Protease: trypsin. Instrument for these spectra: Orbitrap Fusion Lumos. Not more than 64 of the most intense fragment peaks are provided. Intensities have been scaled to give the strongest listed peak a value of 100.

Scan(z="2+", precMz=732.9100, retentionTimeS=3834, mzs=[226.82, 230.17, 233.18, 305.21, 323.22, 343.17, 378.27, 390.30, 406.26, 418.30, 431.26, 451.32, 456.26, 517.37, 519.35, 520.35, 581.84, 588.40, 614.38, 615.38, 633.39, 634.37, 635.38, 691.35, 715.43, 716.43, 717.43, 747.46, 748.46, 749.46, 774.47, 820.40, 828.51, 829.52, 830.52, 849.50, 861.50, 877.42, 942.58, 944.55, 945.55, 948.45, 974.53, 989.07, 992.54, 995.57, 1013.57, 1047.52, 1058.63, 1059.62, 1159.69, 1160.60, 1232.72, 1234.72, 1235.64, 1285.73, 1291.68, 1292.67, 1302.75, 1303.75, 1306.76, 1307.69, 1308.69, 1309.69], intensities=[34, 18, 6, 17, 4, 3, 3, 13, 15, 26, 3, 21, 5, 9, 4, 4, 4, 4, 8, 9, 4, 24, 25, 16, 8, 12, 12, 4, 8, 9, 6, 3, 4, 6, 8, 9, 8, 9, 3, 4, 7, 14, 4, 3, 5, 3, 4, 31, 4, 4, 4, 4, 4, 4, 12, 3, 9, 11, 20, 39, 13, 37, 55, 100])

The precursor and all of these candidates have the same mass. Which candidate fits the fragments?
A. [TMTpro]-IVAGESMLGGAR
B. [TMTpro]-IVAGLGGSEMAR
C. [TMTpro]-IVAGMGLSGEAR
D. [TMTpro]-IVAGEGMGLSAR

[TMTpro]-IVAGESMLGGAR, listed as A. The number of matched b and y ions is 11 for A, 7 for B, 7 for C and 9 for D.

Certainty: very strong
Fragment matches: {"y7": 691.35, "y8": 820.40, "y9": 877.42, "y10": 948.45, "y11": 1047.52, "b1": 418.30, "b2": 517.37, "b3": 588.40, "b5": 774.47, "b6": 861.50, "b7": 992.54, "y4-NH3": 343.17, "y5-NH3": 456.26, "b7-H2O": 974.53, "a1": 390.30, "intact tag": 305.21}
Apparently also in the isolation window: [TMTpro]-TIDITYK[TMTpro], charge 2, m/z 731.44; its peaks: y1 451.32, b2 519.35, y2 614.38, b3 634.37, y3 715.43, b4 747.46, y4 828.51